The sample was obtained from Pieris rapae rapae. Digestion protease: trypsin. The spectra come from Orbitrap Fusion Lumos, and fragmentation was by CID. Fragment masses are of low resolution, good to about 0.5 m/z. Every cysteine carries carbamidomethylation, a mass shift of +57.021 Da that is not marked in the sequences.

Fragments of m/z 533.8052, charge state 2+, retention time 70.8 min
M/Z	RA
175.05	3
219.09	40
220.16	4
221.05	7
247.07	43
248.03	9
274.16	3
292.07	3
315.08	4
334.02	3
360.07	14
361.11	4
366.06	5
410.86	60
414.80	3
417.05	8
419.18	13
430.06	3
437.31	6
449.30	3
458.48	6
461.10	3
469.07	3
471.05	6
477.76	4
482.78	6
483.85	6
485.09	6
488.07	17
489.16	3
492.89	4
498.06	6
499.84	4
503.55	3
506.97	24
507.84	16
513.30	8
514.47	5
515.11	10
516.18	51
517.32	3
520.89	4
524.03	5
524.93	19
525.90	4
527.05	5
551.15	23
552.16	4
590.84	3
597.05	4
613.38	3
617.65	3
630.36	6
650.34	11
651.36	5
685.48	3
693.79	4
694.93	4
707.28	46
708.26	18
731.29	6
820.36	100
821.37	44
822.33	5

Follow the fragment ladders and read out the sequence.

A precursor at m/z 533.8052 with charge 2+ means a neutral mass of 1065.596 Da.

y series | from C-terminus | start H2O + H+ (19.018):
y1 175.05: +156.03 = R
y2 274.16: +99.11 = V
y3 437.31: +163.15 = Y
y4 551.15: +113.84 = N
y5 650.34: +99.19 = V
y6 707.28: +56.94 = G
y7 820.36: +113.08 = L/I
Final y -> MH+: 246.24 = possibly D + M, or F + V, or M(+15.99) + V

We read the b series from the N-terminus, starting from a proton (1.007):
b2 247.07: +246.06 = possibly D + M, or F + V, or M(+15.99) + V
b3 360.07: +113.00 = L/I
b(n) 516.18: +156.11 = possibly R, or G + V
b(n) 630.36: +114.18 = N
Final b -> MH+ less water: 418.23 = unidentified residues

Result: [gap 246.06]LGVNYVR, incomplete where a mass is shown. I and L are not distinguished.

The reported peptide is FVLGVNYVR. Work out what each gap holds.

Gap 246.06 -> FV (246.137)
Its calculated mass is 1065.597 Da, and the precursor gives 1065.596.

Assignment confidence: 0.99
Peaks accounted for: 820.36 is y7, 410.86 is y7++, 516.18 is b5, 707.28 is y6, 821.37 is y7 M+1, 247.07 is b2, 219.09 is a2, 551.15 is y4, 524.93 is prec-H2O++, 708.26 is y6 M+1, 360.07 is b3, 419.18 is y3-H2O, 650.34 is y5, 630.36 is b6, 437.31 is y3, 651.36 is y5 M+1, 361.11 is b3 M+1, 552.16 is y4 M+1, 517.32 is b5 M+1, 274.16 is y2, 175.05 is y1